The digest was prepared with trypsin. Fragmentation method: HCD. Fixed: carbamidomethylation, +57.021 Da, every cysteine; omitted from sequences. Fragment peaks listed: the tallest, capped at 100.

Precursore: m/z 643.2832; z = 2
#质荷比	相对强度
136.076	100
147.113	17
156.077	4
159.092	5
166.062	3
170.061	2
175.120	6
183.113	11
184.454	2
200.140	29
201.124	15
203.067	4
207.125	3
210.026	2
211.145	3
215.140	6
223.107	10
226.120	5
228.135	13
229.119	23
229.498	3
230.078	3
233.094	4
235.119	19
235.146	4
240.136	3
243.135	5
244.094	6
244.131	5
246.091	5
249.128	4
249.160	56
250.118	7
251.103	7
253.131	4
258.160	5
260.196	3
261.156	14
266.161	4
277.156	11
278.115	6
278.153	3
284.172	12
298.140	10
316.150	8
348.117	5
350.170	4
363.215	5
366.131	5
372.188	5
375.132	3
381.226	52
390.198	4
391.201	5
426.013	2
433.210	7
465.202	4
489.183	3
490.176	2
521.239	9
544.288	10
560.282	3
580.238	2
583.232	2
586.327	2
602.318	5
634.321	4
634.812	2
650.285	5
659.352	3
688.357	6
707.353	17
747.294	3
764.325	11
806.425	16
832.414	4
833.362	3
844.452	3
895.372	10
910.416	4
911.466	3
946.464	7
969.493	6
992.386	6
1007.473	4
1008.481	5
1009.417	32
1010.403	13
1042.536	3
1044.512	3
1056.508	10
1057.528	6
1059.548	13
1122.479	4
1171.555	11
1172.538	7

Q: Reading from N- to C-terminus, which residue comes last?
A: Lysine, symbol K.

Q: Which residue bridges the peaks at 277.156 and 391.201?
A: Peak-to-peak difference 114.045; matches asparagine (N), residue mass 114.043.

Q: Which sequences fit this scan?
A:
#1 YINMNEMENK	confident

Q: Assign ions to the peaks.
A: y1+ (147.113) | y2+ (261.156) | y3+ (390.198) | y4+ (521.239) | y5+ (650.285) | y6+ (764.325) | y7+ (895.372) | y8+ (1009.417) | y9+ (1122.479) | b2+ (277.156) | b3+ (391.201) | y2-NH3+ (244.131) | y3-H2O+ (372.188) | y6-NH3+ (747.294) | y8-NH3+ (992.386) | a2+ (249.160) | int. MNE (375.132) | immonium Y (136.076)

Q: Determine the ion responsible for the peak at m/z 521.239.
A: m/z 521.239 is labelled y4+, which refers to the last 4 residues (MENK), charge 1+.

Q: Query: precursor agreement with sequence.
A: Since the calculated m/z is 643.2812, the error works out to +3.1 ppm.